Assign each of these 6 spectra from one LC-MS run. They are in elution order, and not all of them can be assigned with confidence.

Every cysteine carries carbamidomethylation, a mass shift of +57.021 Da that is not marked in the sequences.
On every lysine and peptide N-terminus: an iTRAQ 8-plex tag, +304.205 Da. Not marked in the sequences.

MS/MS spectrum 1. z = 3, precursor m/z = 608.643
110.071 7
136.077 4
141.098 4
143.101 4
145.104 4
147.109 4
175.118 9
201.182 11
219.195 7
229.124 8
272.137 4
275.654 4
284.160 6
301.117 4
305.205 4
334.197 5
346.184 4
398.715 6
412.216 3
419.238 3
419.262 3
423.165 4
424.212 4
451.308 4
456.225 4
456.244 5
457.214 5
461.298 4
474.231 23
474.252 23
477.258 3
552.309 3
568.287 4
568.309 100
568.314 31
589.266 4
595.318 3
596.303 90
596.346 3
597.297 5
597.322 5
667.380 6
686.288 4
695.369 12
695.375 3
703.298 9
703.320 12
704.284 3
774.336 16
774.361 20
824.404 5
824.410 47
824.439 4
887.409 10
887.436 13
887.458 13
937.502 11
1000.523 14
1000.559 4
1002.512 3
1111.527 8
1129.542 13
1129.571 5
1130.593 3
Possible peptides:
- N[Ammonia-loss]GHVEIIANDQGNR | moderate, 65%
Explained peaks: imm H = 110.071; y1 = 175.118; y2-NH3 = 272.137; internal AND = 301.117; y3 = 346.184; y4-NH3 = 457.214; b8-H2O(2+) = 552.309; a3 = 568.314; y5 = 589.266; b3 = 596.303; a4 = 667.380; y6-NH3 = 686.288; b4 = 695.375; y6 = 703.320; y7 = 774.361; b5 = 824.410; y8 = 887.436; b6 = 937.502; y9 = 1000.523; y10 = 1129.571

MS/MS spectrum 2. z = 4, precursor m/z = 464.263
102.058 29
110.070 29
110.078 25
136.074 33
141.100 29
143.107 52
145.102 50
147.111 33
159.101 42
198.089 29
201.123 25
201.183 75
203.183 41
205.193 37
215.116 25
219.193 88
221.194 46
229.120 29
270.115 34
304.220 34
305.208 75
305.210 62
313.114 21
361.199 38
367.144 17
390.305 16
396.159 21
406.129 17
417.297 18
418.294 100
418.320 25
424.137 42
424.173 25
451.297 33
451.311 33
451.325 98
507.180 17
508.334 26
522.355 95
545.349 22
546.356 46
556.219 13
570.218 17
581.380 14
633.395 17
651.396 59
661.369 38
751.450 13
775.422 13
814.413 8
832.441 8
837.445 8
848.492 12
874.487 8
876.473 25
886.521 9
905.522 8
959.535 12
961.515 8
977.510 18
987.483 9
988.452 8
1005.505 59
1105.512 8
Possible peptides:
- IQN[Deamidated]GGTEVVEAK | very high, 98%
PTMs: deamidation on N3 | Molecular formula: C66[13C]14H136N20[15N]2O27 | Bond coverage: 9 of 11
Explained peaks: intact tag = 305.210; a1 = 390.305; b1 = 418.294; y1 = 451.325; y2 = 522.355; b2 = 546.356; a3 = 633.395; y3 = 651.396; b3 = 661.369; b5 = 775.422; b6 = 876.473; b7 = 1005.505

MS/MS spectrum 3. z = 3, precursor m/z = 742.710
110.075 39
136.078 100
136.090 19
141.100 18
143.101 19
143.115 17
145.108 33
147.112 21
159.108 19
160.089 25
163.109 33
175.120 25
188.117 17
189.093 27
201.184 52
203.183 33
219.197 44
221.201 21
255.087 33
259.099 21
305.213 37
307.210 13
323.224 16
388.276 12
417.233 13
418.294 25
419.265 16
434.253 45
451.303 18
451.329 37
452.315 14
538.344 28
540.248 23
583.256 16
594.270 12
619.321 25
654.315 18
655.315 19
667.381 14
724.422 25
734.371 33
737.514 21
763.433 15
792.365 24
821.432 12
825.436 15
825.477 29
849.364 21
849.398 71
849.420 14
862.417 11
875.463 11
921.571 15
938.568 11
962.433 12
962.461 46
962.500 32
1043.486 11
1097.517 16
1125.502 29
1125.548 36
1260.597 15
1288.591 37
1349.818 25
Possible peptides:
- EGQN[Deamidated]DIYYITGESK | high, 85%
- EGQ[Deamidated]NDIYYITGESK | very low, 10%
PTMs: deamidation on N4 | Molecular formula: C84[13C]14H152N22[15N]2O34 | Bond coverage: 10 of 13
Explained peaks, assuming the first: imm Y = 136.078; intact tag = 305.213; b1 = 434.253; y2 = 538.344; y3 = 667.381; y4 = 724.422; b4 = 734.371; y5 = 825.477; b5 = 849.398; b6 = 962.461; b7 = 1125.548; b8 = 1288.591

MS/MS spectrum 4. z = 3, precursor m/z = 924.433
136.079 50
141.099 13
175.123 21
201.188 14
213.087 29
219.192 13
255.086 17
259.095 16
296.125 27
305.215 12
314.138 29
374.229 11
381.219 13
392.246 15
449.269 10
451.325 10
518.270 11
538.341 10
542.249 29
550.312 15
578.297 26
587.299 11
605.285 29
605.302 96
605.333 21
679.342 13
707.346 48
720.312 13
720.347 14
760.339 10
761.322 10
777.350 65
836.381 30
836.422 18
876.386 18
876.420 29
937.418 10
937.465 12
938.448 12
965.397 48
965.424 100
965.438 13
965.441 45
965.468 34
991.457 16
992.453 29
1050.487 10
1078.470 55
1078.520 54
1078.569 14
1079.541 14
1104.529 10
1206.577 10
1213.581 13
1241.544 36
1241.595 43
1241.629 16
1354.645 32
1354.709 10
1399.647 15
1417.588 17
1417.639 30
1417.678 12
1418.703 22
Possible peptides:
- SGEEEELYLPDTIDVGN[Deamidated]SSQQR | very high, 98%
PTMs: deamidation on N17 | Molecular formula: C109[13C]7H183N30[15N]O47 | Bond coverage: 15 of 21
Explained peaks: imm Y = 136.079; internal PDT-H2O = 296.125; intact tag = 305.215; internal PDT = 314.138; b1 = 392.246; b2 = 449.269; y4 = 518.270; internal PDTID = 542.249; a3 = 550.312; b3 = 578.297; y5-H2O = 587.299; y5 = 605.302; b4 = 707.346; y7 = 777.350; b5 = 836.381; y8 = 876.420; b6 = 965.438; y9 = 991.457; b7 = 1078.520; y10 = 1104.529; b8 = 1241.595; b9 = 1354.645; y13-H2O = 1399.647; y13 = 1417.639

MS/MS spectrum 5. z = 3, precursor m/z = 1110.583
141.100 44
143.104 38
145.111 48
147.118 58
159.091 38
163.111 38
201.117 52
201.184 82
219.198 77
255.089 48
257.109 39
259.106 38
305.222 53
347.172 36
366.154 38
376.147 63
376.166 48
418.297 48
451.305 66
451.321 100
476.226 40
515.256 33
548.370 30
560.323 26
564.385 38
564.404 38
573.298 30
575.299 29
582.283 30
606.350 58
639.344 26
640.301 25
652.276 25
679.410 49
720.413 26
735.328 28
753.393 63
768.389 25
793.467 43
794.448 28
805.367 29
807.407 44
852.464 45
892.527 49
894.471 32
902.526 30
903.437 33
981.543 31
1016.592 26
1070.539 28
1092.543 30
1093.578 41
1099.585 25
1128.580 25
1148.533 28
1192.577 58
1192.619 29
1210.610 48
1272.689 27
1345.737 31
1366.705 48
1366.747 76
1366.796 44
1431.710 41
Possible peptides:
- PGFM[Oxidation]VEGATLETVTPIPYDVVNDLK | high, 90%
PTMs: oxidation on M4 | Molecular formula: C137[13C]14H241N33[15N]2O46S | Bond coverage: 9 of 24
Explained peaks: y1 = 451.321; y2 = 564.404; b3 = 606.350; b4 = 753.393; y4 = 793.467; b5 = 852.464; y5 = 892.527; b9-H2O = 1192.577; b9 = 1210.610; y9 = 1366.747

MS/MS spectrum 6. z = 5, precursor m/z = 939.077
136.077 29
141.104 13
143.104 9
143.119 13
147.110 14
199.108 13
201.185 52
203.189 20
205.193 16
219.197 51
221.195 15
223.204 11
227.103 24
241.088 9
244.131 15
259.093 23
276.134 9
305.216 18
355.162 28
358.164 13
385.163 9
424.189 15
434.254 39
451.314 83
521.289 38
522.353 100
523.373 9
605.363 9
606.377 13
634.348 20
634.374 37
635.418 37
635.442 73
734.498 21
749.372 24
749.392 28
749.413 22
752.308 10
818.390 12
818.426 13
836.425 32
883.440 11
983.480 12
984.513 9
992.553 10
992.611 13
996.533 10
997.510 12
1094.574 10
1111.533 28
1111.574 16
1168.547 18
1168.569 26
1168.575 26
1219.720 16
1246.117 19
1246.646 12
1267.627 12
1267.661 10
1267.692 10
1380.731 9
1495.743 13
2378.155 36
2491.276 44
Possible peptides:
- ESIN[Deamidated]SFQGVLDGKYDDLPEQSFYMVGGIEEVIAK | very high, 99%
PTMs: deamidation on N4 | Molecular formula: C190[13C]21H328N47[15N]3O67S | Bond coverage: 19 of 33
Explained peaks: imm Y = 136.077; internal PE-CO = 199.108; internal PE = 227.103; internal EE = 259.093; internal FQ = 276.134; internal PEQ = 355.162; b1 = 434.254; y1 = 451.314; b2 = 521.289; y2 = 522.353; a3 = 606.377; b3 = 634.374; y3 = 635.442; y4 = 734.498; b4 = 749.392; b5-H2O = 818.426; b5 = 836.425; b6 = 983.480; b13-NH3(2+) = 984.513; y6 = 992.611; b7 = 1111.574; b8 = 1168.575; y9 = 1219.720; b9 = 1267.661; b10 = 1380.731; b11 = 1495.743; b16 = 2378.155; b17 = 2491.276

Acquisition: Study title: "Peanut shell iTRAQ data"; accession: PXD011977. Species sampled: Arachis hypogaea. Sample conditions: run type: fraction series; material: shell; extract: high-pH reversed-phase peptide fraction; itraq channels: mixed treatment conditions. Digestion of the proteins employed trypsin. MS used: TripleTOF 5600.